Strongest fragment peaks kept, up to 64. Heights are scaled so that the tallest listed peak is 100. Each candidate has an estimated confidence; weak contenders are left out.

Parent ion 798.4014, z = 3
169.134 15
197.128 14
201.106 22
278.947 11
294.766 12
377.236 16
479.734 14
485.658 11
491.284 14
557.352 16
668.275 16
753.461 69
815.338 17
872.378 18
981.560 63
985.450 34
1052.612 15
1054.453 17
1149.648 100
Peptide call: NTEHWFGLC(+57.02)VPAPMPVTLAPR, probability 90%
Elemental formula: C109H165N29O28S2 | Calculated monoisotopic mass: 2392.1820 Da | Explained intensity: 79% | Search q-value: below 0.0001 | Organism: Cupriavidus metallidurans | Measured neutral mass: 2392.182 Da
Interpreted peaks: 753.46 = y7, 377.24 = y7++, 981.56 = y9, 491.28 = y9++, 1052.61 = y10, 1149.65 = y11, 668.28 = b5, 815.34 = b6, 872.38 = b7, 985.45 = b8, 169.13 = internal VP-CO, 197.13 = internal VP

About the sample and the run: The sample under study is from Cupriavidus metallidurans CH34. Enzyme: trypsin. The measurements used Orbitrap Exploris 480 as the mass spectrometer and HCD for fragmentation.